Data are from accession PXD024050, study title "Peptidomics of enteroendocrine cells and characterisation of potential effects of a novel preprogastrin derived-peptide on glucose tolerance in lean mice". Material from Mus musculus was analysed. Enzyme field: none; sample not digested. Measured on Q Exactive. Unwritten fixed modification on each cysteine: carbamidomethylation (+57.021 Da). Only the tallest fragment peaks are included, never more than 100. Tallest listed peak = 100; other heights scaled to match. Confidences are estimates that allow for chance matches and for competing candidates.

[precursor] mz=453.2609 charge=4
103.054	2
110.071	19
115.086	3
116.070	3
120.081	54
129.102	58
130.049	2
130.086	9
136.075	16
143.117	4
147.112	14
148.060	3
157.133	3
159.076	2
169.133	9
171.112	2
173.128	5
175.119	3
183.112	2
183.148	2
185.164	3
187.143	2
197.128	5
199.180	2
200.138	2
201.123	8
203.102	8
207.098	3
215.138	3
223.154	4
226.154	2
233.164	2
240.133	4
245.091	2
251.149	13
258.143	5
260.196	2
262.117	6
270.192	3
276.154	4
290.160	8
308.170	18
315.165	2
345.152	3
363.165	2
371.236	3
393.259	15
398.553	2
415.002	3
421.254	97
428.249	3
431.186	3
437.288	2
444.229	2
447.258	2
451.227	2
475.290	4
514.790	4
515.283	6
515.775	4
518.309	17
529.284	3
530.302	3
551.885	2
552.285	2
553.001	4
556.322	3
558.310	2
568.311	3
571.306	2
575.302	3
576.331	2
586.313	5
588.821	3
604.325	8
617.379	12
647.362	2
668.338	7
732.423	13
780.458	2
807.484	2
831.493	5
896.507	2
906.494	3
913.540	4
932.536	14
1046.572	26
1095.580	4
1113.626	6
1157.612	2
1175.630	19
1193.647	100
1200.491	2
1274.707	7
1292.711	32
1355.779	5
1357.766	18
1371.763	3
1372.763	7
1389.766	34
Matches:
1. HLGLPVFNTVKEAKEK (prob. 99%)
Mods: none
Formula: C83H136N22O23
Mass error: -0.2 ppm
Intensity explained: 78%
Cleavages seen: 13 of 15
Measured neutral mass: 1809.014 Da
Order taken from the database: H1-L2, A13-K14
Identified fragments: 110.071 is imm. H, 120.081 is imm. F, 129.102 is y_1-H2O, 130.086 is y_1-NH3, 143.117 is int. LG-CO, 147.112 is y_1, 169.133 is int. PV-CO, 171.112 is int. LG, 173.128 is int. TV-CO, 183.112 is int. TV-H2O, 197.128 is int. PV, 200.138 is int. AK, 201.123 is int. TV, 223.154 is a_2, 251.149 is b_2, 258.143 is y_2-H2O, 262.117 is int. FN, 276.154 is y_2, 290.160 is b_3-H2O, 308.170 is b_3, 315.165 is int. NTV, 345.152 is int. FNT-H2O, 363.165 is int. FNT, 393.259 is a_4, 398.553 is y_10+++, 421.254 is b_4, 428.249 is int. VKEA, 475.290 is y_4, 514.790 is y_9-H2O++, 515.283 is y_9-NH3++, 518.309 is b_5, 586.313 is y_5-H2O, 604.325 is y_5, 617.379 is b_6, 732.423 is y_6, 831.493 is y_7, 932.536 is y_8, 1046.572 is y_9, 1175.630 is y_10-H2O, 1193.647 is y_10, 1274.707 is y_11-H2O, 1292.711 is y_11, 1371.763 is y_12-H2O, 1389.766 is y_12